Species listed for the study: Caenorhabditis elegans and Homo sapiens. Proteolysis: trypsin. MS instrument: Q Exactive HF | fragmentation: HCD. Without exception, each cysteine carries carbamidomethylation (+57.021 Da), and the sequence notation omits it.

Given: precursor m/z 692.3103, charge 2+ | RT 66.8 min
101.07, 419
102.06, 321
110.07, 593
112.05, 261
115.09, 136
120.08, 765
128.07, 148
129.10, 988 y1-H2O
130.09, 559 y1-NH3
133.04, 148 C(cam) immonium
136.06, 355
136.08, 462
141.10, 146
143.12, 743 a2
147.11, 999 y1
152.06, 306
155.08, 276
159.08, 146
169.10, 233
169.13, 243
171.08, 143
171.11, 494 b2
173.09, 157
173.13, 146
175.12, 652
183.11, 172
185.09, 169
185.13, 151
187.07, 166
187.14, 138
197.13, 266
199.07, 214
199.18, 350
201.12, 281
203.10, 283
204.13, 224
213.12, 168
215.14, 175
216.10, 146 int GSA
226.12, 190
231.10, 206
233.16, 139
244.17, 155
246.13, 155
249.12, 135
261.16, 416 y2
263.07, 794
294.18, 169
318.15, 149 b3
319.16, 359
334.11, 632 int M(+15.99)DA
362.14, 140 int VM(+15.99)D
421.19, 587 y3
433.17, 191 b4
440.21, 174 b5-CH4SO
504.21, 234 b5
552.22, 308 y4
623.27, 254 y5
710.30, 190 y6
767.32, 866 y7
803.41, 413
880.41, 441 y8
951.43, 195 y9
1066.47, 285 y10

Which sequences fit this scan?
AVM(+15.99)DALGSAMCNK
How sure: 99%